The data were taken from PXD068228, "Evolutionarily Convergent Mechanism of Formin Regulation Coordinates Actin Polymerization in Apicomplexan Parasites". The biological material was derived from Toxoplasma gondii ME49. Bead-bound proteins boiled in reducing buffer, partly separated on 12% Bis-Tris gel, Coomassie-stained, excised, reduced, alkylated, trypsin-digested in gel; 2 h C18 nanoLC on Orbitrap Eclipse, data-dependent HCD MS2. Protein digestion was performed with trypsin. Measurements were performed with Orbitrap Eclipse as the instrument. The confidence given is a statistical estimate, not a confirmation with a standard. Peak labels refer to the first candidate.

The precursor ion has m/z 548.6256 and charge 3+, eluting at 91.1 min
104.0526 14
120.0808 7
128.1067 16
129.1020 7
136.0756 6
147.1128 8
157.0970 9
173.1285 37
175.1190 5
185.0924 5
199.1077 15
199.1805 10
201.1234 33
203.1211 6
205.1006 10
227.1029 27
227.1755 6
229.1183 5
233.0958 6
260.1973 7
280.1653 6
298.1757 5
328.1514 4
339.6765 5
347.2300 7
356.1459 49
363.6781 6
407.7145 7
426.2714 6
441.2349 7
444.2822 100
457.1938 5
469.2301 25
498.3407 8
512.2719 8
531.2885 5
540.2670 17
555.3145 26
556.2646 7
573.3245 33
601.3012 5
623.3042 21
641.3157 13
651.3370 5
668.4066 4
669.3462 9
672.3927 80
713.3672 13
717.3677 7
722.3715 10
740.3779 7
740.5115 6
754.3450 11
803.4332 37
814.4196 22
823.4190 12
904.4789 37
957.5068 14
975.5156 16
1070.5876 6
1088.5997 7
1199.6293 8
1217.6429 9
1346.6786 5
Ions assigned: 147.11 y1; 260.20 y2; 347.23 y3; 444.28 y4; 573.32 y5; 672.39 y6; 803.43 y7; 904.48 y8; 975.52 y9; 1088.60 y10; 1217.64 y11; 1346.68 y12; 722.37 y13++; 201.12 b2; 298.18 b3; 556.26 b5; 669.35 b6; 740.38 b7; 129.10 y1-H2O; 426.27 y4-H2O; 555.31 y5-H2O; 957.51 y9-H2O; 1070.59 y10-H2O; 1199.63 y11-H2O; 713.37 y13-H2O++; 280.17 b3-H2O; 651.34 b6-H2O; 823.42 b8-H2O; 173.13 a2; 157.10 int. PS-CO; 185.09 int. PS; 199.11 int. TP; 205.10 int. TM-CO; 227.10 int. PE; 229.12 int. VE; 233.10 int. TM; 328.15 int. TPE; 356.15 int. PEE; 457.19 int. TPEE; 469.23 int. PEEL; 540.27 int. PEELA; 641.32 int. PEELAT; 104.05 imm(M)
Sequence: VTPEELATMVEPSLK
Confidence: almost certain, 99%
Formula: C72H122N16O25S | Bonds covered: 13 of 14 | Protein: Rhoptry kinase family protein ROP11 (Incomplete catalytic triad) (ROP11, S8G6C2) | Order not fixed by the main ion series: V1-T2